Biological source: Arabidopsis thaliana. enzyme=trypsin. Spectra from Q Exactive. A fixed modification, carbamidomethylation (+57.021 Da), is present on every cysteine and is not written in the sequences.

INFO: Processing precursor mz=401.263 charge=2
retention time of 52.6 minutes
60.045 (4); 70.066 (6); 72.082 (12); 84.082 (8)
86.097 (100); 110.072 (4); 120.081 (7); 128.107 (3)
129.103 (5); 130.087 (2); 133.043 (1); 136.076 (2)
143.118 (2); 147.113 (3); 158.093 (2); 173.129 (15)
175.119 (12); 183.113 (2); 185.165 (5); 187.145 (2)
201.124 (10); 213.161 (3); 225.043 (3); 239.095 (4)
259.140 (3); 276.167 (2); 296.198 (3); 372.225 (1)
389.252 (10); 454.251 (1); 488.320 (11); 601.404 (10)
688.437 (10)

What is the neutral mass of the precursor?
800.511 Da, i.e. (m/z − 1.00728) × 2.

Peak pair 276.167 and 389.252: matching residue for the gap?
With a residue mass of 113.084, leucine or isoleucine (L/I) matches the gap of 113.085.

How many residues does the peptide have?
Its length is 7 residues.

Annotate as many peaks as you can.
imm. L/I: 86.10
a2: 173.13
y1: 175.12
imm. V: 72.08
y4: 488.32
y6: 688.44
y3: 389.25
y5: 601.40
b2: 201.12
LV-28 internal: 185.17
imm. S: 60.05
y2-17: 259.14
b3-18: 296.20
LV internal: 213.16
b2-18: 183.11
y1-17: 158.09
y2: 276.17
y3-17: 372.23

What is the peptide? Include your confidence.
LSLVITR - high, 99%

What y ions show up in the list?
y1, y2, y3, y4, y5 and y6.